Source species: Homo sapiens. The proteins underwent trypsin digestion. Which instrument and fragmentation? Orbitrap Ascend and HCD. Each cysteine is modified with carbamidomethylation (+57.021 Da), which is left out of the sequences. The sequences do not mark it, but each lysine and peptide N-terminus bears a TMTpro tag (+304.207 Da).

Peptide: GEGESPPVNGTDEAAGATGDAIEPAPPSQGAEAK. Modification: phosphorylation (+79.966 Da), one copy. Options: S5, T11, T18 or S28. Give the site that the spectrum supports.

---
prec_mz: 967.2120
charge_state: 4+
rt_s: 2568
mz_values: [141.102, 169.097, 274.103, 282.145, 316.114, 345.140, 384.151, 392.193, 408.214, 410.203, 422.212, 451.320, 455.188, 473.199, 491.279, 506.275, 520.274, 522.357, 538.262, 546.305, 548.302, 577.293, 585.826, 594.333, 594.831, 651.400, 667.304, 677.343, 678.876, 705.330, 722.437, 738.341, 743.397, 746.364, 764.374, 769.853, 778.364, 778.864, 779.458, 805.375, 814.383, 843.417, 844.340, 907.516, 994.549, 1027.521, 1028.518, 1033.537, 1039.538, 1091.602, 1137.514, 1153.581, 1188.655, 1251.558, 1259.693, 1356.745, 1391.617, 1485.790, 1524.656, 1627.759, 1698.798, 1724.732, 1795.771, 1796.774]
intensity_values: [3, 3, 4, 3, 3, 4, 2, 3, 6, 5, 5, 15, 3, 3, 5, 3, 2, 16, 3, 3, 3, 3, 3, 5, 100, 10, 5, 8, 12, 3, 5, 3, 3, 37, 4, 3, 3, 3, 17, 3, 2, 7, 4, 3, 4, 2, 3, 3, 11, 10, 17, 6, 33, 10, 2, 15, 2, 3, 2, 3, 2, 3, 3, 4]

S5, not T11, is consistent with b5 at 844.340, b8 at 1137.514 and b9 at 1251.558. The site that agrees with b5 at 844.340, b8 at 1137.514 and b9 at 1251.558 is S5 and not T18. Putting the modification on S5 matches y9 2+ at 594.831, b8 at 1137.514 and y9 at 1188.655; putting it on S28 does not. S5 carries the modification: GEGES(ph)PPVNGTDEAAGATGDAIEPAPPSQGAEAK.

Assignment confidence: 99%
Assigned peaks: int PA-CO at 141.102, int PA at 169.097, int GTD at 274.103, int PPS at 282.145, int EGE at 316.114, int ATGD at 345.140, int PPSQ at 410.203, y1 at 451.320, b2 at 491.279, y2 at 522.357, int PPSQGA at 538.262, y8 2+ at 546.305, b3 at 548.302, y9-H2O 2+ at 585.826, y9 2+ at 594.831, y3 at 651.400, b4 at 677.343, y11 2+ at 678.876, y4 at 722.437, y12 2+ at 743.397, b5-H3PO4 at 746.364, y5 at 779.458, b6-H3PO4 at 843.417, b5 at 844.340, y6 at 907.516, y7 at 994.549, y19-NH3 2+ at 1027.521, b8-H3PO4 at 1039.538, y8 at 1091.602, b8 at 1137.514, b9-H3PO4 at 1153.581, y9 at 1188.655, b9 at 1251.558, y10 at 1259.693, y11 at 1356.745, b11-H2O at 1391.617, y12 at 1485.790, b12 at 1524.656, b14 at 1724.732, b15 at 1795.771, b15 13C at 1796.774